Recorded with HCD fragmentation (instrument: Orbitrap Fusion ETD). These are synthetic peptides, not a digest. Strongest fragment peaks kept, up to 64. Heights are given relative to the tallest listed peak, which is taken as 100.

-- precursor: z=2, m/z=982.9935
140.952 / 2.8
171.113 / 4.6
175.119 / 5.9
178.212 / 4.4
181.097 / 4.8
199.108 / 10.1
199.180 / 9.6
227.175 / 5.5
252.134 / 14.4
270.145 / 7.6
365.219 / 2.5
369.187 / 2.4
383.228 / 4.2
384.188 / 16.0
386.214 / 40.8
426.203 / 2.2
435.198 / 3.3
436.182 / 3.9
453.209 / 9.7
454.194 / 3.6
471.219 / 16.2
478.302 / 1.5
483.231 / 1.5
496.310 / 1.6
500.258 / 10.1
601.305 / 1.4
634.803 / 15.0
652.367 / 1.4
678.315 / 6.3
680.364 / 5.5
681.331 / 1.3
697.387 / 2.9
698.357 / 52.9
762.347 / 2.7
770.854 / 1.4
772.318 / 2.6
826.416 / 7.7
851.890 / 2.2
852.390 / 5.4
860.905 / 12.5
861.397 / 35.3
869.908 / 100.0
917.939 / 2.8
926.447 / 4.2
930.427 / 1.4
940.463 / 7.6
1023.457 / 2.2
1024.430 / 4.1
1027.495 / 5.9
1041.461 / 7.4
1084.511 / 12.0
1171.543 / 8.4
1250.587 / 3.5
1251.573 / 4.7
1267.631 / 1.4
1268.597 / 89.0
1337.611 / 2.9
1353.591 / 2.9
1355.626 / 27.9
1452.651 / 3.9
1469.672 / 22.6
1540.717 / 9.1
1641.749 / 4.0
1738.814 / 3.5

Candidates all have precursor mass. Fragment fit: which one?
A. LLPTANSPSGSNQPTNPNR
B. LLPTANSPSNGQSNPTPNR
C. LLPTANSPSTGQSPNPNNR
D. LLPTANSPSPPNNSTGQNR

Best fit: A
b and y ion matches: 25 for A, 20 for B, 18 for C and 17 for D.

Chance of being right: 99%
Peak assignments: 869.908 is y17^2; 1268.597 is y12; 698.357 is y6; 386.214 is y3; 861.397 is y17-NH3^2; 1355.626 is y13; 1469.672 is y14; 471.219 is int. PTANS; 384.188 is int. PTAN; 634.803 is y12^2; 252.134 is int. PTA-H2O; 860.905 is y17-H2O^2; 1084.511 is y10; 500.258 is y4; 199.108 is int. PT; 199.180 is a2; 1540.717 is y15; 1171.543 is y11; 826.416 is y7; 940.463 is y8; 270.145 is int. PTA; 678.315 is y13^2; 1027.495 is y9; 175.119 is y1; 680.364 is b7-NH3; 227.175 is b2; 181.097 is int. PT-H2O; 1251.573 is y12-NH3; 171.113 is int. PT-CO; 383.228 is int. LPTA; 926.447 is y18^2; 1641.749 is y16; 1452.651 is y14-NH3; 1250.587 is b13-NH3; 1738.814 is y17; 1337.611 is y13-H2O; 697.387 is b7; 917.939 is y18-NH3^2; 762.347 is y15-NH3^2; 369.187 is y3-NH3; 496.310 is b5; 483.231 is y4-NH3; 478.302 is b5-H2O; 770.854 is y15^2; 601.305 is y5; 1267.631 is b13; 681.331 is y6-NH3